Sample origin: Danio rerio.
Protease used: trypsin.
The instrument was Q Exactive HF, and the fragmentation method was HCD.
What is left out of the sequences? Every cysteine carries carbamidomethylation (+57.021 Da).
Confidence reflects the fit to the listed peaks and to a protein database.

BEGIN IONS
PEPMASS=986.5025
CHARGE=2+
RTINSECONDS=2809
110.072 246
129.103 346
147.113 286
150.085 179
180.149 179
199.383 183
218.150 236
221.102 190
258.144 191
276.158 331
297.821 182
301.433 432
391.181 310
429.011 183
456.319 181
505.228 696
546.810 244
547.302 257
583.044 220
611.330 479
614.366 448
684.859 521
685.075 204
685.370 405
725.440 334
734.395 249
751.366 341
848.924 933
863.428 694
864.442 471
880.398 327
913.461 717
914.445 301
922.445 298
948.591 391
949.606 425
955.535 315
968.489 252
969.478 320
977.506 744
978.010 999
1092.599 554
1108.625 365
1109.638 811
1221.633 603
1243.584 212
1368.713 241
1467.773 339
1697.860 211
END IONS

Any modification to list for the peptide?
None.

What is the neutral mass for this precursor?
(m/z − 1.00728) × 2 = 1970.990 Da.

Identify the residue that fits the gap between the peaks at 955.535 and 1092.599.
Observed 137.064, residue mass 137.059, matched to histidine (H).

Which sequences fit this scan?
GTTVVRPMLHEFVNDEK, secure

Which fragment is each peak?
110.072 H immonium | 129.103 y1-H2O+ | 147.113 y1+ | 258.144 y2-H2O+ | 276.158 y2+ | 391.181 y3+ | 505.228 y4+ | 546.810 b10++ | 611.330 b11++ | 614.366 b6+ | 684.859 b12++ | 734.395 b13++ | 751.366 y6+ | 848.924 b15++ | 880.398 y7+ | 913.461 b16++ | 955.535 b9+ | 977.506 parent-H2O++ | 978.010 parent-H2O++ isotope | 1092.599 b10+ | 1221.633 b11+ | 1243.584 y10-H2O+ | 1368.713 b12+ | 1467.773 b13+

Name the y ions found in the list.
y1, y2, y3, y4, y6 and y7.